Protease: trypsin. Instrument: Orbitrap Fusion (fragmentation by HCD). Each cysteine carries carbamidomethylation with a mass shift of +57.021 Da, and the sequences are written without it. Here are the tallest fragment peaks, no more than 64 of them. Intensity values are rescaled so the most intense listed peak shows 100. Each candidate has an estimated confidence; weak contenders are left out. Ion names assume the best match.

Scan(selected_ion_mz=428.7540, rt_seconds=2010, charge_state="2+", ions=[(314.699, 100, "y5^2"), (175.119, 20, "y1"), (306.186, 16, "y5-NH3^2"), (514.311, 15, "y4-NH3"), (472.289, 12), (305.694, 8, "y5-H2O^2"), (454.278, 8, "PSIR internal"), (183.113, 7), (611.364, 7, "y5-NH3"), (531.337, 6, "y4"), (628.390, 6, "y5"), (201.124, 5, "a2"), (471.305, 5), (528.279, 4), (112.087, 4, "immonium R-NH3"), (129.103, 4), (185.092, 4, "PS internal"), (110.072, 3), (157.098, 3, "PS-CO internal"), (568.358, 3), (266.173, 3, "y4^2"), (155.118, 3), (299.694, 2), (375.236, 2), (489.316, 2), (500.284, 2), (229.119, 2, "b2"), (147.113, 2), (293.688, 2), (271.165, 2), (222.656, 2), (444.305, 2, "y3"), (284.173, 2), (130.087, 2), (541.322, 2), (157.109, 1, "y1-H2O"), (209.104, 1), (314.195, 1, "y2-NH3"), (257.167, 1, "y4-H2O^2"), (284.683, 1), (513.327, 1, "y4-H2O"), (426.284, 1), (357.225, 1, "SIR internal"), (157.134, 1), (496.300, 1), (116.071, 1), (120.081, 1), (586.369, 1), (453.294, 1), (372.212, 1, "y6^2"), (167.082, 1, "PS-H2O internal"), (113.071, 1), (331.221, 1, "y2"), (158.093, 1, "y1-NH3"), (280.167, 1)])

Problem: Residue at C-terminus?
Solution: R, arginine.

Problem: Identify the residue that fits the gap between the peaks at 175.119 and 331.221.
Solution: That is a gap of 156.102, so it matches arginine (R) (residue mass 156.101).

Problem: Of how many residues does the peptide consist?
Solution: 7 amino acid residues.

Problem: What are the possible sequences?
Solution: {"LDPSIRR": "99%"}